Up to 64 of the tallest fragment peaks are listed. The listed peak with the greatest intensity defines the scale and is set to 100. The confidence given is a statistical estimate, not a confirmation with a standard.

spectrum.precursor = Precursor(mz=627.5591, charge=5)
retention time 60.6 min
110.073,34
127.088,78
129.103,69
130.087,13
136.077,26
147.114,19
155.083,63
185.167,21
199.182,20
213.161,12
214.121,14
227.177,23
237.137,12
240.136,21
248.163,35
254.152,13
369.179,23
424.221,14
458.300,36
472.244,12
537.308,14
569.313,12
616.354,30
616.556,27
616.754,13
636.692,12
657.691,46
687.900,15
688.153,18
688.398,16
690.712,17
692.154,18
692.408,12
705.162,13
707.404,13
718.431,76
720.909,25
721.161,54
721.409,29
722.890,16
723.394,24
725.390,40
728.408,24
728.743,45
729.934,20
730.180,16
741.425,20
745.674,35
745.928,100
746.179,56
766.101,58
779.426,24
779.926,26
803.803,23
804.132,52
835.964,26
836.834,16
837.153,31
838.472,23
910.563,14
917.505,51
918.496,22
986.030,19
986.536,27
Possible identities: {"GPVDEKVIILVHYLLYKYQM(ox)KEPITK": "very strong"}
Chemical formula: C148H237N33O39S
Matched intensity: 53%
Bond coverage: 15 of 25
Protein match: Melanoma-associated antigen B10 (MAGEB10, Q96LZ2)
Protein positions: 109-134
Interpreted peaks:
110.073,34 imm. H
127.088,78 a2
129.103,69 y1-H2O
130.087,13 y1-NH3
136.077,26 imm. Y
147.114,19 y1
155.083,63 b2
185.167,21 ?
199.182,20 ?
213.161,12 ?
214.121,14 ?
227.177,23 ?
237.137,12 ?
240.136,21 ?
248.163,35 y2
254.152,13 b3
369.179,23 b4
424.221,14 ?
458.300,36 y4
472.244,12 int VDEK
537.308,14 ?
569.313,12 ?
616.354,30 ?
616.556,27 ?
616.754,13 ?
636.692,12 ?
657.691,46 y15^3
687.900,15 ?
688.153,18 ?
688.398,16 ?
690.712,17 y16^3
692.154,18 ?
692.408,12 ?
705.162,13 ?
707.404,13 ?
718.431,76 ?
720.909,25 ?
721.161,54 ?
721.409,29 ?
722.890,16 y11^2
723.394,24 y11^2 13C
725.390,40 b7
728.408,24 y17^3
728.743,45 y17^3 13C
729.934,20 ?
730.180,16 ?
741.425,20 ?
745.674,35 ?
745.928,100 ?
746.179,56 ?
766.101,58 y18^3
779.426,24 y12^2
779.926,26 y12^2 13C
803.803,23 y19^3
804.132,52 y19^3 13C
835.964,26 y13^2
836.834,16 ?
837.153,31 ?
838.472,23 b8
910.563,14 ?
917.505,51 y14^2
918.496,22 ?
986.030,19 y15^2
986.536,27 y15^2 13C

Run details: Taxon: Homo sapiens. Protein cleavage by trypsin. Spectra were acquired by HCD fragmentation.